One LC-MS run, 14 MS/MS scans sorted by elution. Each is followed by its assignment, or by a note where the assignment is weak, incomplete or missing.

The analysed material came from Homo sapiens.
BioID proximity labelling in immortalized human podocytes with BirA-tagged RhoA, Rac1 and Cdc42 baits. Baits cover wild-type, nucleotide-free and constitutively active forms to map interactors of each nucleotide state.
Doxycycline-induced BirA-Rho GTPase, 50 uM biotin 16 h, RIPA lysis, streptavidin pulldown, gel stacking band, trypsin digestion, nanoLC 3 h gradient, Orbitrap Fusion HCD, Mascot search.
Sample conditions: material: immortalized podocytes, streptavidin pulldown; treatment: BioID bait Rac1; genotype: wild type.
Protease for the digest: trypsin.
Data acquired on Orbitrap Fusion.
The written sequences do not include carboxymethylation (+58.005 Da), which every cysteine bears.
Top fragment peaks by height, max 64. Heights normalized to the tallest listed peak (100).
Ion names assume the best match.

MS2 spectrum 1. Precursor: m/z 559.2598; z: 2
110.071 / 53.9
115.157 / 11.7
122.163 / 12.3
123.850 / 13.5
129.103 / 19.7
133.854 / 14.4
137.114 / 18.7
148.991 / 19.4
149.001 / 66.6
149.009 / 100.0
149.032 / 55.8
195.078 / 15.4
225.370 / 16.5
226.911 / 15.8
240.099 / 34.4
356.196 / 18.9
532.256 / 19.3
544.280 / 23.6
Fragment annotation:
* 356.20 = y3 +HSI
* 544.28 = y5 +ST
* 240.10 = b2-NH3
* 110.07 = imm H
Putative peptide: QQSETSTHSI
Reliability: 60%
Runners-up: none

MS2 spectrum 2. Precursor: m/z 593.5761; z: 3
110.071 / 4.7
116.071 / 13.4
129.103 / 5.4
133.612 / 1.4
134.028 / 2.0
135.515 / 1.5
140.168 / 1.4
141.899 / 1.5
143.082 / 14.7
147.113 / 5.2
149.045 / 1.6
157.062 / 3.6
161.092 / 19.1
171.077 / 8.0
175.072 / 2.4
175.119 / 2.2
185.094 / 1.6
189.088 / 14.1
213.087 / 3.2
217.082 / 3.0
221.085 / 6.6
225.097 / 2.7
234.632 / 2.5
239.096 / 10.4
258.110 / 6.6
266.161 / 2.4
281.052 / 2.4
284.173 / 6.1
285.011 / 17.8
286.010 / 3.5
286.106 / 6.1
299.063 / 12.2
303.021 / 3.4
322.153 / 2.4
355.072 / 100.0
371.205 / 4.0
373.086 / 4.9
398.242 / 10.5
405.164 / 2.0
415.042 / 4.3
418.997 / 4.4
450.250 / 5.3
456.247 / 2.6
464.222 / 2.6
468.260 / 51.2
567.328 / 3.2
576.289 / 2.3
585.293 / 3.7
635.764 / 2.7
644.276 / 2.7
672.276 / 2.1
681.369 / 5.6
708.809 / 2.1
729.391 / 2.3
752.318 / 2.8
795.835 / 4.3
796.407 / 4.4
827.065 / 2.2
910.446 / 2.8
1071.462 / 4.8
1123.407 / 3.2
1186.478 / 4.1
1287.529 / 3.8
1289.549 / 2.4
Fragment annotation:
* 147.11 = y1 +K
* 284.17 = y2 +H
* 371.21 = y3 +S
* 468.26 = y4 +P
* 234.63 = y4++
* 567.33 = y5 +V
* 681.37 = y6 +N
* 796.41 = y7 +D
* 910.45 = y8 +N
* 1071.46 = y9 +C
* 1186.48 = y10 +D
* 1287.53 = y11 +T
* 644.28 = y11++
* 752.32 = y13++ +SE
* 795.84 = y14++ +S
* 189.09 = b2 +ST
* 129.10 = y1-H2O
* 266.16 = y2-H2O
* 450.25 = y4-H2O
* 635.76 = y11-NH3++
* 171.08 = b2-H2O
* 258.11 = b3-H2O
* 161.09 = a2
* 322.15 = PSH internal
* 405.16 = TSSE internal
* 110.07 = imm H
Putative peptide: STSSETDCNDNVPSHK
Reliability: 99%
Runners-up: none
Explained intensity: 40%
Cleavages seen: 13 of 15
Protein: GRB2-associated-binding protein 1 (GAB1, Q13480)
Location: 206-221
Protein's organism: Homo sapiens

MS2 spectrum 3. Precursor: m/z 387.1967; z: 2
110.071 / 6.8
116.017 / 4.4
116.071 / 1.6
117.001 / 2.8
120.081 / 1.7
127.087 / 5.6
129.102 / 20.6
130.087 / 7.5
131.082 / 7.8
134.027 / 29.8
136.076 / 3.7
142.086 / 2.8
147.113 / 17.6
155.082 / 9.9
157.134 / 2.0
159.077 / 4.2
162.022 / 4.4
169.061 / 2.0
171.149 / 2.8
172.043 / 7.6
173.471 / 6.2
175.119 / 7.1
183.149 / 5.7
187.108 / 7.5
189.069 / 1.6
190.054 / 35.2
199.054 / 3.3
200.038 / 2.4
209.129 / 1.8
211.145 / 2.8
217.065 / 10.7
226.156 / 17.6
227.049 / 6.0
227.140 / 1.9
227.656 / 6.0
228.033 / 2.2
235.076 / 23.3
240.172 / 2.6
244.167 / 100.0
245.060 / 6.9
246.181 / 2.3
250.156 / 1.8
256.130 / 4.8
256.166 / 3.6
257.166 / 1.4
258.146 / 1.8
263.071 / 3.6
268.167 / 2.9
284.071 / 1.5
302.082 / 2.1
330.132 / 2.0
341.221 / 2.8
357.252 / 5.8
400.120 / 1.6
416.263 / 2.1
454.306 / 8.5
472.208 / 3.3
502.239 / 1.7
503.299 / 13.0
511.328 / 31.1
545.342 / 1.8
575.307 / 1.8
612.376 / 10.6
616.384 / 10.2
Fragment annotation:
* 147.11 = y1 +K
* 244.17 = y2 +P
* 357.25 = y3 +L
* 454.31 = y4 +P
* 227.66 = y4++
* 511.33 = y5 +G
* 256.17 = y5++
* 612.38 = y6 +T
* 263.07 = b2 +CT
* 129.10 = y1-H2O
* 130.09 = y1-NH3
* 226.16 = y2-H2O
* 227.14 = y2-NH3
* 245.06 = b2-H2O
* 302.08 = b3-H2O
* 134.03 = a1
* 235.08 = a2
* 127.09 = GP-CO internal
* 131.08 = TG-CO internal
* 155.08 = GP internal
* 159.08 = TG internal
* 183.15 = PL-CO internal
* 211.15 = PL internal
* 256.13 = TGP internal
* 268.17 = GPL internal
Putative peptide: CTGPLPK
Reliability: 99%
Runners-up: none
Explained intensity: 66%
Cleavages seen: 6 of 6
Protein: Sorting nexin-9 (SNX9, Q9Y5X1)
Location: 427-433
Protein's organism: Homo sapiens

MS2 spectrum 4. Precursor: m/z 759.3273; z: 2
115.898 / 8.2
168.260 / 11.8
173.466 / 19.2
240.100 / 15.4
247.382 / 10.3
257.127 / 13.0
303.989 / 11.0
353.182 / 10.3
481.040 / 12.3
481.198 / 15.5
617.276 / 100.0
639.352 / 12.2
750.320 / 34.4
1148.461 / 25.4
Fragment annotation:
* 617.28 = y5
* 1148.46 = y9
* 257.13 = b2 +QQ
* 240.10 = b2-NH3
* 353.18 = b3-NH3
* 750.32 = p-H2O++
Putative peptide: QQICNQQPPCSR
Reliability: 90%
Runners-up: none
Explained intensity: 66%
Cleavages seen: 3 of 11
Protein: Zinc finger CCCH-type antiviral protein 1 (ZC3HAV1, Q7Z2W4)
Location: 159-170
Protein's organism: Homo sapiens

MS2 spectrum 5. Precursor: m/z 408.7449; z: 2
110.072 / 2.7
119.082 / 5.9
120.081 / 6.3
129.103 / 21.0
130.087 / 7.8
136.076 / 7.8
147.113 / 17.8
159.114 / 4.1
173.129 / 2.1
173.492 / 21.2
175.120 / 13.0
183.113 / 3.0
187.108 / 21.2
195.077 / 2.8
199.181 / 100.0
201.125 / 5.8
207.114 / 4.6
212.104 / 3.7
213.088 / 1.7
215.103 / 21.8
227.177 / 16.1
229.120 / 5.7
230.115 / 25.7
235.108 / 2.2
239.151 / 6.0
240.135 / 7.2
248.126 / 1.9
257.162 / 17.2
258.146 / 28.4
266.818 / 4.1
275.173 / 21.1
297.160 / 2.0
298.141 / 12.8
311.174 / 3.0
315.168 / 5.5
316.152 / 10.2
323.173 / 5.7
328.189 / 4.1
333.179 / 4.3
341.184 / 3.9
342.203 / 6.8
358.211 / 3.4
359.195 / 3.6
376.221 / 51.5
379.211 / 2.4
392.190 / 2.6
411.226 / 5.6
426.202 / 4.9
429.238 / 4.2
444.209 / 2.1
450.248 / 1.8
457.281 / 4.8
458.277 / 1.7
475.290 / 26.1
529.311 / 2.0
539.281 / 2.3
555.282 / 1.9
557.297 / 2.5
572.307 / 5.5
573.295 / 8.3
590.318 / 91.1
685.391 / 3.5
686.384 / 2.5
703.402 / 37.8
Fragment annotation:
* 147.11 = y1 +K
* 275.17 = y2 +Q
* 376.22 = y3 +T
* 475.29 = y4 +V
* 590.32 = y5 +D
* 703.40 = y6 +L
* 227.18 = b2 +LL
* 342.20 = b3 +D
* 129.10 = y1-H2O
* 130.09 = y1-NH3
* 257.16 = y2-H2O
* 258.15 = y2-NH3
* 358.21 = y3-H2O
* 359.20 = y3-NH3
* 457.28 = y4-H2O
* 572.31 = y5-H2O
* 573.30 = y5-NH3
* 685.39 = y6-H2O
* 199.18 = a2
* 173.13 = VT-CO internal
* 183.11 = VT-H2O internal
* 187.11 = DV-CO internal
* 201.13 = VT internal
* 212.10 = TQ-H2O internal
* 215.10 = DV internal
* 229.12 = LD internal
* 230.12 = TQ internal
* 298.14 = DVT-H2O internal
* 316.15 = DVT internal
* 328.19 = LDV internal
* 429.24 = LDVT internal
* 444.21 = DVTQ internal
Putative peptide: LLDVTQK
Reliability: 99%
Runners-up: none
Explained intensity: 80%
Cleavages seen: 6 of 6
Protein: Uveal autoantigen with coiled-coil domains and ankyrin repeats (UACA, Q9BZF9)
Location: 768-774
Protein's organism: Homo sapiens

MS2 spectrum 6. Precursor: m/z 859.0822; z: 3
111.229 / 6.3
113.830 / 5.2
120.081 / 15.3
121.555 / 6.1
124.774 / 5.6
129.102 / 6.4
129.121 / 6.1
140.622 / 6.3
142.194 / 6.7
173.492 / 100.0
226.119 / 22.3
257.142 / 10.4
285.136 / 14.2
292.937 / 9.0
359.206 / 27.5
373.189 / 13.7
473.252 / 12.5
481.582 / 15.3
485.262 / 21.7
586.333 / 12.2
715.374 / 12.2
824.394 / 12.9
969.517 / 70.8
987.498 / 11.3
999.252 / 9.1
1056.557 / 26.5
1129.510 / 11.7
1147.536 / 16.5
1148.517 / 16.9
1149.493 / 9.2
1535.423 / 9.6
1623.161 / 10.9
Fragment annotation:
* 359.21 = y3 +PSR
* 473.25 = y4 +N
* 586.33 = y5 +L
* 969.52 = y9
* 485.26 = y9++
* 1056.56 = y10 +S
* 285.14 = b2 +HF
* 1147.54 = b11
* 1129.51 = b11-H2O
* 257.14 = a2
* 226.12 = PQ internal
* 373.19 = PQF internal
* 120.08 = imm F
Putative peptide: HFPTANSSFASPQFSPGTQLNPSR
Reliability: 90%
Runners-up: none
Explained intensity: 51%
Cleavages seen: 7 of 23
Protein: USP6 N-terminal-like protein (USP6NL, Q92738)
Location: 645-668
Protein's organism: Homo sapiens

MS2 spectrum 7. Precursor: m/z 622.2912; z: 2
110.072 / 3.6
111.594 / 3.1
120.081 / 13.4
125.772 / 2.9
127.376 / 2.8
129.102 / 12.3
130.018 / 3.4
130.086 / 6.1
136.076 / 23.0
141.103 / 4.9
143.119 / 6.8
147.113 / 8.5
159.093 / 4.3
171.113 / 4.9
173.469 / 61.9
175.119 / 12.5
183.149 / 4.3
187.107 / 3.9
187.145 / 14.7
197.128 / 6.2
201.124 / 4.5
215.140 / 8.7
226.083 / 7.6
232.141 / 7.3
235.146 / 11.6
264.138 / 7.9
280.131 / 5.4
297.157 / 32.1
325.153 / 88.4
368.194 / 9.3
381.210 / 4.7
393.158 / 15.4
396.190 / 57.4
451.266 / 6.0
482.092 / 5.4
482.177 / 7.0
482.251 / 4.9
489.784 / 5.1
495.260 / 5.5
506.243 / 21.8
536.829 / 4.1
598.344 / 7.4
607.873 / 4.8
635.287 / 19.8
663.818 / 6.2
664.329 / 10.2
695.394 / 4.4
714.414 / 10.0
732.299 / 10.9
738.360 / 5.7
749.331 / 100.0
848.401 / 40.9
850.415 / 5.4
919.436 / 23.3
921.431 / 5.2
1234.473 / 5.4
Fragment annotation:
* 175.12 = y1 +R
* 232.14 = y2 +G
* 393.16 = y3 +C
* 506.24 = y4 +L
* 635.29 = y5 +E
* 749.33 = y6 +N
* 848.40 = y7 +V
* 919.44 = y8 +A
* 226.08 = b2 +[-17.0265]-QN
* 325.15 = b3 +V
* 396.19 = b4 +A
* 495.26 = b5 +V
* 732.30 = y6-NH3
* 297.16 = a3
* 368.19 = a4
* 143.12 = VA-CO internal
* 171.11 = VA internal
Putative peptide: [-17.0265]-QNVAVNELCGR
Reliability: 99%
Runners-up: none
Explained intensity: 59%
Cleavages seen: 9 of 10
Protein: Zyxin (ZYX, Q15942)
Location: 376-386
Protein's organism: Homo sapiens

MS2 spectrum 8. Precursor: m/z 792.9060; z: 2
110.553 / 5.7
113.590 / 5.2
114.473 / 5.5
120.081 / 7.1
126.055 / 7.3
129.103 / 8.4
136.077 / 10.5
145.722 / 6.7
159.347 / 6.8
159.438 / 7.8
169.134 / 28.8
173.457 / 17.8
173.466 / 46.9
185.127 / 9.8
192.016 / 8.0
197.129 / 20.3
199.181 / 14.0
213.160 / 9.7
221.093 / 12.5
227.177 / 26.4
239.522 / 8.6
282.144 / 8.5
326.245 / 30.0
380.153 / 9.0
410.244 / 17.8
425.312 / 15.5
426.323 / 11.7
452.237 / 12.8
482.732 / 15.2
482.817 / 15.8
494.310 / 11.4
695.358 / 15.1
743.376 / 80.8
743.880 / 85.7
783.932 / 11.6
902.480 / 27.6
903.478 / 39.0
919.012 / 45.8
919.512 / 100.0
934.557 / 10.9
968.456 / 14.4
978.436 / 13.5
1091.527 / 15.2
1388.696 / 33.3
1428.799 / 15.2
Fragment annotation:
* 978.44 = y8
* 1091.53 = y9 +L
* 1388.70 = y12 +PSL
* 743.38 = y13++ +P
* 197.13 = b2 +VP
* 169.13 = a2
* 282.14 = PPS internal
* 743.88 = y13++ 13C
Putative peptide: VPPSLLCEINTNAR
Reliability: 90%
Runners-up: none
Explained intensity: 31%
Cleavages seen: 4 of 13
Protein: p21-activated protein kinase-interacting protein 1 (PAK1IP1, Q9NWT1)
Location: 282-295
Protein's organism: Homo sapiens

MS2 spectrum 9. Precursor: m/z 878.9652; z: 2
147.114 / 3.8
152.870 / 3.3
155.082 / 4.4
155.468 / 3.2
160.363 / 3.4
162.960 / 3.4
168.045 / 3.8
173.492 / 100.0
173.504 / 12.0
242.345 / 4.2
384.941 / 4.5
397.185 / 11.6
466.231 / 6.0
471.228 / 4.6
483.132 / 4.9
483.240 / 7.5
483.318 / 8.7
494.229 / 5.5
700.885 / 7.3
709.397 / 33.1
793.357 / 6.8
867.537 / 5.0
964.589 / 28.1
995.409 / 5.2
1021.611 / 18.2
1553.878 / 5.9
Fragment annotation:
* 147.11 = y1 +K
* 867.54 = y9
* 964.59 = y10 +P
* 1021.61 = y11 +G
* 709.40 = y16++
* 494.23 = b5
* 793.36 = b9
* 700.89 = y16-NH3++
* 466.23 = a5
* 397.19 = PGGGQ internal
Putative peptide: [-17.0265]-QLDPGGGQGPPPVTLAAAK
Reliability: 90%
Runners-up: none
Explained intensity: 41%
Cleavages seen: 6 of 18
Protein: Integrin alpha-3 (ITGA3, P26006)
Location: 876-894
Protein's organism: Homo sapiens

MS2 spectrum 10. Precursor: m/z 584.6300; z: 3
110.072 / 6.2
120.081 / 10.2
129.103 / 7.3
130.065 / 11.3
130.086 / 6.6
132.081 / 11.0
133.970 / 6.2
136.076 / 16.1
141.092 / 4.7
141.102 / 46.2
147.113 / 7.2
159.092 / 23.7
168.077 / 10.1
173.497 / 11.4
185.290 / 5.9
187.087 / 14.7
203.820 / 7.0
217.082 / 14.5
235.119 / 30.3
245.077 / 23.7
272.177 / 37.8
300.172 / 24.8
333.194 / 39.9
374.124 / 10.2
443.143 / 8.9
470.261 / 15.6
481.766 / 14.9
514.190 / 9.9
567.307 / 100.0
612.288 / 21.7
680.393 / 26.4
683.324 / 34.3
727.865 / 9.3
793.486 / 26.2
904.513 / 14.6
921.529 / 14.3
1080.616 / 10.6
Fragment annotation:
* 147.11 = y1 +K
* 333.19 = y2 +W
* 567.31 = y4 +PH
* 680.39 = y5 +L
* 793.49 = y6 +L
* 921.53 = y7 +Q
* 300.17 = b2 +LW
* 129.10 = y1-H2O
* 130.09 = y1-NH3
* 904.51 = y7-NH3
* 272.18 = a2
* 217.08 = ES internal
* 235.12 = PH internal
* 245.08 = DE internal
* 374.12 = DEE internal
* 110.07 = imm H
* 159.09 = imm W
Putative peptide: LWDEESAQLLPHWK
Reliability: 99%
Runners-up: none
Explained intensity: 60%
Cleavages seen: 7 of 13
Protein: Protein phosphatase Slingshot homolog 3 (SSH3, Q8TE77)
Location: 380-393
Protein's organism: Homo sapiens

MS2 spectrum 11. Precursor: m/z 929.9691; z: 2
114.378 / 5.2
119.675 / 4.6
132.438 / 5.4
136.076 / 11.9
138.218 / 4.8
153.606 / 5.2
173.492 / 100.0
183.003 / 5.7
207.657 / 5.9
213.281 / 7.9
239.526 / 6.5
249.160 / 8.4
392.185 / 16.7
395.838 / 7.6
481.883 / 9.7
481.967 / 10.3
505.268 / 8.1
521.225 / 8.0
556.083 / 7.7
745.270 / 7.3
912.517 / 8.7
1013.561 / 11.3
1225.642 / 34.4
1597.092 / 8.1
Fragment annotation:
* 912.52 = y8
* 1013.56 = y9 +T
* 1225.64 = y11 +PD
* 392.19 = b3 +YID
* 505.27 = b4 +L
* 249.16 = a2
* 136.08 = imm Y
Putative peptide: YIDLEPDTPLSPEELK
Reliability: 90%
Runners-up: none
Explained intensity: 32%
Cleavages seen: 5 of 15
Protein: Pleckstrin homology domain-containing family A member 6 (PLEKHA6, Q9Y2H5)
Location: 930-945
Protein's organism: Homo sapiens

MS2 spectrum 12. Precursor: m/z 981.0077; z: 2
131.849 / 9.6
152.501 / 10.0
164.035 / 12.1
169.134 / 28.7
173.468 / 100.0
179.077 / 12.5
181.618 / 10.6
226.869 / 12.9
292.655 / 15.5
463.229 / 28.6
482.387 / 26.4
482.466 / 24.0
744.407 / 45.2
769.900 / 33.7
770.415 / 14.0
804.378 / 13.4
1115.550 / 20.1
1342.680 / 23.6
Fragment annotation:
* 463.23 = y4
* 744.41 = y7 +PAL
* 1115.55 = y10 +QQD
* 1342.68 = y13 +GAV
* 769.90 = y15++ +PV
Putative peptide: [-17.0265]-QLPTPVGAVQQDPALSSNR
Reliability: 90%
Runners-up: none
Explained intensity: 34%
Cleavages seen: 5 of 18
Protein: Casein kinase I isoform gamma-3 (CSNK1G3, Q9Y6M4)
Location: 329-347
Protein's organism: Homo sapiens

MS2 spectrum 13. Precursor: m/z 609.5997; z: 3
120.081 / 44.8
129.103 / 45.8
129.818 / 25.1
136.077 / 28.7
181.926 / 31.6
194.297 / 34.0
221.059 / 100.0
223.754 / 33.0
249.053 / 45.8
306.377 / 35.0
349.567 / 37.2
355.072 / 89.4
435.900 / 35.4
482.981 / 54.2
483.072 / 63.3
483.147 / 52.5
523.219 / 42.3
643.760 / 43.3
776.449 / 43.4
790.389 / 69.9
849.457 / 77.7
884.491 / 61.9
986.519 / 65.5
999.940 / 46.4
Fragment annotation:
* 849.46 = y6
* 986.52 = y7 +H
* 249.05 = b2 +SC
* 221.06 = a2
* 120.08 = imm F
Putative peptide: SCSSSCAVHDLIFWR
Reliability: 60%
Runners-up: none

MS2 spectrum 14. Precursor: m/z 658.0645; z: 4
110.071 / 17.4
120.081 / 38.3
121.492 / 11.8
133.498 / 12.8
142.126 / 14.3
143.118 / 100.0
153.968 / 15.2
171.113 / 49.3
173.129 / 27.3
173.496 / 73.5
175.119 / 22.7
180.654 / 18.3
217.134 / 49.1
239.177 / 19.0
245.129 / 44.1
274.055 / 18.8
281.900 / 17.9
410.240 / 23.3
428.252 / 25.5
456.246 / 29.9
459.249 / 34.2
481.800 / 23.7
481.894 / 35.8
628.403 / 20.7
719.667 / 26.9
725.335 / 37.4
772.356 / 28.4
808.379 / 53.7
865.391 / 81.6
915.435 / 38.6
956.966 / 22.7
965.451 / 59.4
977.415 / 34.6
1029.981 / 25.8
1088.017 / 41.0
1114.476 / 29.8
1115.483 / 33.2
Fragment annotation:
* 175.12 = y1 +R
* 459.25 = y3 +FH
* 977.42 = y7
* 1114.48 = y8 +H
* 772.36 = y12++
* 865.39 = y14++ +DA
* 965.45 = y16++ +TV
* 725.34 = y18+++ +PF
* 171.11 = b2 +GL
* 456.25 = b5 +DGI
* 1029.98 = y17-H2O++
* 143.12 = a2
* 428.25 = a5
* 217.13 = PF-CO internal
* 245.13 = PF internal
* 110.07 = imm H
* 120.08 = imm F
* 1115.48 = y8 13C
Putative peptide: GLDGIPFTVDATSQIHCIEDFHR
Reliability: 90%
Runners-up: none
Explained intensity: 59%
Cleavages seen: 9 of 22
Protein: Thyroid receptor-interacting protein 6 (TRIP6, Q15654)
Location: 371-393
Protein's organism: Homo sapiens